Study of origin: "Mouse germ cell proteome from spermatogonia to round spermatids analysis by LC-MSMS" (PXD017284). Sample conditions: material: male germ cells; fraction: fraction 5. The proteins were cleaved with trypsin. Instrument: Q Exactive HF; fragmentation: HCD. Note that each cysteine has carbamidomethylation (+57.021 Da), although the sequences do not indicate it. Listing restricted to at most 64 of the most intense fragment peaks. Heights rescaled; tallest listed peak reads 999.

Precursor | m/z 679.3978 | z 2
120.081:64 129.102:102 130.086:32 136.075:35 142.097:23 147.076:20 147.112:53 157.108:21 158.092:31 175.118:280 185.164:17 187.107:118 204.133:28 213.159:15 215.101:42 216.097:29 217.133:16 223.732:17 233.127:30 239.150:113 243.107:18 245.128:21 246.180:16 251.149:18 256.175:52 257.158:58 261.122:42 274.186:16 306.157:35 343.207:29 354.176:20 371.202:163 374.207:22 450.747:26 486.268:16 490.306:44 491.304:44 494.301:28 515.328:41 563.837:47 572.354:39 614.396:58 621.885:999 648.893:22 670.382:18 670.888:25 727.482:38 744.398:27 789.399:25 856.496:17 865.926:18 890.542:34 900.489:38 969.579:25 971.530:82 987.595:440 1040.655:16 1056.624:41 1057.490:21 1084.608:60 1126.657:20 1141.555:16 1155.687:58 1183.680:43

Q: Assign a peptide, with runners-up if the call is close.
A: DVRPYIVGAIVR
Confidence in the match: 99%

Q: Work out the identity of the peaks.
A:
- y1, 175.118
- y2, 274.186
- y5, 515.328
- y6, 614.396
- y7, 727.482
- y8, 890.542
- y9, 987.595
- y9²⁺, 494.301
- y10²⁺, 572.354
- y11²⁺, 621.885
- b2, 215.101
- b3, 371.202
- b6, 744.398
- b8, 900.489
- b8²⁺, 450.747
- b9, 971.530
- b9²⁺, 486.268
- b10, 1084.608
- b11, 1183.680
- y1-H2O, 157.108
- y1-NH3, 158.092
- y2-H2O, 256.175
- y2-NH3, 257.158
- y10-NH3²⁺, 563.837
- b3-NH3, 354.176
- a2, 187.107
- a3, 343.207
- a11, 1155.687
- parent-NH3²⁺, 670.888
- IV-CO internal, 185.164
- IV internal, 213.159
- PY-CO internal, 233.127
- PY internal, 261.122
- PYI internal, 374.207
- imm(Y), 136.075